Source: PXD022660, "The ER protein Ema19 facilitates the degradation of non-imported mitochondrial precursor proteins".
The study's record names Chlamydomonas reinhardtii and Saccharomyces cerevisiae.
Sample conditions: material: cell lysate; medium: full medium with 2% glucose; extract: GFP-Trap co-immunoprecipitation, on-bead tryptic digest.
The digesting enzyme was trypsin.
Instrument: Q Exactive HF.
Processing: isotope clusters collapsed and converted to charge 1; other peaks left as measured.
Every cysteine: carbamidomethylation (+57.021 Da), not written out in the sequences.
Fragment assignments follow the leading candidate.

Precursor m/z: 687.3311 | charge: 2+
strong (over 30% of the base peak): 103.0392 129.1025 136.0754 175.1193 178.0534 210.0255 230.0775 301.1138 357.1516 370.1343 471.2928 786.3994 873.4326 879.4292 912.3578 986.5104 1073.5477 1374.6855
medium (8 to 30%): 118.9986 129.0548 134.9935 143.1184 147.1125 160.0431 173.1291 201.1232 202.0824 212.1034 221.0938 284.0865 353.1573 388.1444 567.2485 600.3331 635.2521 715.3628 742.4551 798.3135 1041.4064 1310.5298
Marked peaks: 147.1125 (y(1) +K); 471.2928 (y(4) +PNL); 600.3331 (y(5) +E); 715.3628 (y(6) +D); 786.3994 (y(7) +A); 873.4326 (y(8) +S); 986.5104 (y(9) +L); 1073.5477 (y(10) +S); 230.0775 (b(2) +ND); 301.1138 (b(3) +A); 388.1444 (b(4) +S); 129.1025 (y(1)-H2O); 284.0865 (b(3)-NH3); 370.1343 (b(4)-H2O); 202.0824 (a(2)); 173.1291 (internal SL-CO); 201.1232 (internal SL); 212.1034 (internal PN)
Plausible peptides:
#1 NDASLSADEPNLK 0.99
Mods: none | Theoretical neutral mass: 1372.6470 Da | Explained intensity: 52% | Bonds covered: 9 of 12 | From protein: Myosin-2 (MYO2, P19524) | Protein positions: 354-366 | Species: Saccharomyces cerevisiae | Precursor neutral mass: 1372.648 Da